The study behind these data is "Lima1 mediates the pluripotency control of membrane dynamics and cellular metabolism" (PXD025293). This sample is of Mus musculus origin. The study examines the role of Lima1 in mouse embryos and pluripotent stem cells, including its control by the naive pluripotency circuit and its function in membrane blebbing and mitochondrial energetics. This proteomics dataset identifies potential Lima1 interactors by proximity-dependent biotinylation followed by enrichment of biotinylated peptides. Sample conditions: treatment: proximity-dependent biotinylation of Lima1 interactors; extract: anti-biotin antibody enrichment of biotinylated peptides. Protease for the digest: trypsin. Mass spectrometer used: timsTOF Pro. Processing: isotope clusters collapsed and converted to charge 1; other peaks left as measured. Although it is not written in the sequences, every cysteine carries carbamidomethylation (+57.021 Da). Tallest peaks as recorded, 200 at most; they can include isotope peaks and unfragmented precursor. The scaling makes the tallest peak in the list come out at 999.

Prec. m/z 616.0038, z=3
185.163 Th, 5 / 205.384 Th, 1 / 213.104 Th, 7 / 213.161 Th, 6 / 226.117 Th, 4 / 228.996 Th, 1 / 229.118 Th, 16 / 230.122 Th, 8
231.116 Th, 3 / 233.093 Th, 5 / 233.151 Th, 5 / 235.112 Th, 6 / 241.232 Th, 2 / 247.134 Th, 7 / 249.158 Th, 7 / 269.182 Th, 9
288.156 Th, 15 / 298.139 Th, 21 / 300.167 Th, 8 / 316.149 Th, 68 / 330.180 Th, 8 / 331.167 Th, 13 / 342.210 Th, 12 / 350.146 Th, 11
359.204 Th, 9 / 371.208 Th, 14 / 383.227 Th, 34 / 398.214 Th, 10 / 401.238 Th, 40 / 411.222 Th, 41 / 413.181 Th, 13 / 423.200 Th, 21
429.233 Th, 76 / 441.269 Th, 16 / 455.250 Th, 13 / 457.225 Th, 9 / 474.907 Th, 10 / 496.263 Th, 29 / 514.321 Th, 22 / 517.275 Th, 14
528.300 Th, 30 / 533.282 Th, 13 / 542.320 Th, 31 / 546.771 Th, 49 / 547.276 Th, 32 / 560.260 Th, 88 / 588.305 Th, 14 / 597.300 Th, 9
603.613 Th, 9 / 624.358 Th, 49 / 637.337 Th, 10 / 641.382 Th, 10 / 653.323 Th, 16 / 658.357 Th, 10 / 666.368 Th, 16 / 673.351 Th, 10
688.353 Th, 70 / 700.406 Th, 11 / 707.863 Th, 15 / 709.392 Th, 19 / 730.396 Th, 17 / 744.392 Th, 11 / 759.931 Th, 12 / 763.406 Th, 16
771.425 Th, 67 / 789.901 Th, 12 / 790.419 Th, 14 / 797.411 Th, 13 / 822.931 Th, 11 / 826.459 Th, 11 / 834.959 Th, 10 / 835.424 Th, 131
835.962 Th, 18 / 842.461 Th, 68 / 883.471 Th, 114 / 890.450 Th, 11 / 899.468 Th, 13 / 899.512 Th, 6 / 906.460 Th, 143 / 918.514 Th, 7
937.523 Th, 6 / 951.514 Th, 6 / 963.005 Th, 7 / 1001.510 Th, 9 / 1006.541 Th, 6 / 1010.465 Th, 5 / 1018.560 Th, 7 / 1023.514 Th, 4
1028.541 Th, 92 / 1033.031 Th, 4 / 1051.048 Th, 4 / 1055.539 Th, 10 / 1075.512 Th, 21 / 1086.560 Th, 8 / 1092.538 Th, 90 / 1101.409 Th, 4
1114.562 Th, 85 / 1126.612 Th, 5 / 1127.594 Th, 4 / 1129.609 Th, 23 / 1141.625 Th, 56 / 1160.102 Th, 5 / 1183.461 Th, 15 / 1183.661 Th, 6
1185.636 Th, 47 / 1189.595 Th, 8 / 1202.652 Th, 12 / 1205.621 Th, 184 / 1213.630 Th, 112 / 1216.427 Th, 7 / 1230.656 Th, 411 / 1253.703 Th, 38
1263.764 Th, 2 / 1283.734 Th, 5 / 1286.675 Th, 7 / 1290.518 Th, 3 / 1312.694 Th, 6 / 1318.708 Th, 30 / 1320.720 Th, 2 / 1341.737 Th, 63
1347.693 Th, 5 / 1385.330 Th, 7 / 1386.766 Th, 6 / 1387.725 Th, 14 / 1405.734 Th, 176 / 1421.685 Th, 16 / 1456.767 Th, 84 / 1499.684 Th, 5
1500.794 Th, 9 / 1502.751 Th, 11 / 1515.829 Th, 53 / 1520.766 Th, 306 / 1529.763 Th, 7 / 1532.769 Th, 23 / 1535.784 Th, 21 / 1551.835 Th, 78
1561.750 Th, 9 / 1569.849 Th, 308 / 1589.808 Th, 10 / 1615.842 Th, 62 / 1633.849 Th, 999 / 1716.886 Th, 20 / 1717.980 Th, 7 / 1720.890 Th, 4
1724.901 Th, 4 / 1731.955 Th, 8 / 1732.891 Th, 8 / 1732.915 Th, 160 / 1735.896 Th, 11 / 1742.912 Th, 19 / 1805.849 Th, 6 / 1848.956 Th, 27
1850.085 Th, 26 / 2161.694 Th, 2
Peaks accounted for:
  185.16 a2
  213.16 b2
  229.12 int. LD
  298.14 int. LDS-H2O
  316.15 int. LDS
  359.20 y3-CH4SO
  371.21 int. IWA
  423.20 y3
  429.23 int. LDSI
  441.27 b4
  496.26 y4-CH4SO
  528.30 b5
  533.28 int. WAFK
  546.77 y8 2+
  547.28 y8 2+ 13C
  560.26 y4
  624.36 y5-CH4SO
  641.38 b6
  688.35 y5
  771.43 y6-CH4SO
  835.42 y6
  842.46 y7-CH4SO
  906.46 y7
  1028.54 y8-CH4SO
  1075.51 y8-NH3
  1092.54 y8
  1141.63 y9-CH4SO
  1205.62 y9
  1318.71 y10
  1341.74 y11-CH4SO
  1387.73 y11-H2O
  1405.73 y11
  1456.77 y12-CH4SO
  1502.75 y12-H2O
  1520.77 y12
  1569.85 y13-CH4SO
  1615.84 y13-H2O
  1633.85 y13
  1732.92 y14
Sequences that fit:
  LVLDSIIWAFKHTM[Oxidation]R 0.99
Modified residues: oxidation on M14
Matched intensity: 64%
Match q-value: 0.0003
From protein: Exportin-1 (Xpo1, Q6P5F9)
Taxon: Mus musculus
Precursor neutral mass: 1844.990 Da